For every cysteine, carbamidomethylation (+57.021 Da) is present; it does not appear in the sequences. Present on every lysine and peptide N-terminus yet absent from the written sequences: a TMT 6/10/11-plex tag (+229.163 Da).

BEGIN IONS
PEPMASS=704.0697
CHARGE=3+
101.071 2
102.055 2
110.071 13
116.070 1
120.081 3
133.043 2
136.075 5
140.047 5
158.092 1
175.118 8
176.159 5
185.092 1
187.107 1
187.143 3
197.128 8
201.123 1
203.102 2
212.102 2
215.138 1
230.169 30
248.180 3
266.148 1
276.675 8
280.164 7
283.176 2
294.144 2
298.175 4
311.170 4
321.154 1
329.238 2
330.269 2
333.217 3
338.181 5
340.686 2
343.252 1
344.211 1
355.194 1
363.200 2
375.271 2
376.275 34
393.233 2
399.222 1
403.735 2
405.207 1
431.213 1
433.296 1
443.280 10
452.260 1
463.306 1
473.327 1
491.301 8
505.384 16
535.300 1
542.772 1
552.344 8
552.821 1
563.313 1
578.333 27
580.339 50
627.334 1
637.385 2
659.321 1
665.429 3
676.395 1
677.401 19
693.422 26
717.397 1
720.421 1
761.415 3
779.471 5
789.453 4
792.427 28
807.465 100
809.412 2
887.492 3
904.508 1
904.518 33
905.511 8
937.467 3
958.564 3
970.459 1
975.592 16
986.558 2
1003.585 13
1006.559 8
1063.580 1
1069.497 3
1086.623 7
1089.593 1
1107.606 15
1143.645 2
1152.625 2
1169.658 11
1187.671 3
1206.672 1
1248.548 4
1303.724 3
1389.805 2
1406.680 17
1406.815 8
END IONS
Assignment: VNHINPVTTIDVSDK - firm, 99%
Mods: only the fixed ones | Formula: C87[13C]8H158N22[15N]2O29 | Calculated monoisotopic mass: 2109.1836 Da | Precursor error: +1.8 ppm | Share of listed intensity explained: 76% | Bonds covered: 14 of 14 | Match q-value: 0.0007 | Protein: WD repeat-containing protein 34-like (NEMVEDRAFT_v1g241710, A7RZ65) | Position in protein: 429-443 | Protein's organism: Nematostella vectensis | Observed mass: 2109.187 Da | Residues the ladder does not order: none
Fragment assignments: imm. H 110.071; internal TT-H2O 185.092; internal VS 187.107; internal TI-CO 187.143; internal PV 197.128; internal VT 201.123; internal TT 203.102; internal NP 212.102; internal TI 215.138; tag ion 230.169; internal PVT-H2O 280.164; internal PVT 298.175; internal NPV 311.170; b1 329.238; y1 376.275; internal PVTT 399.222; internal TTID 431.213; b2 443.280; y2 491.301; a3 552.344; b8 2+ 552.821; b3-NH3 563.313; y3 578.333; b3 580.339; internal PVTTID 627.334; a4 665.429; b4-NH3 676.395; y4 677.401; b4 693.422; b11 2+ 717.397; a5 779.471; b5-H2O 789.453; y5 792.427; b5 807.465; b6-NH3 887.492; b6 904.518; y6 905.511; a7 975.592; b7-NH3 986.558; b7 1003.585; y7 1006.559; b8-H2O 1086.623; y8-H2O 1089.593; y8 1107.606; b9-H2O 1187.671; y9 1206.672; y10 1303.724

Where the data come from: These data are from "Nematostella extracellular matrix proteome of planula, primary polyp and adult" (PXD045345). The biological material was derived from Nematostella vectensis. Sample conditions: material: decellularized mesoglea (extracellular matrix). The digestion used trypsin. Acquisition was done on Q Exactive.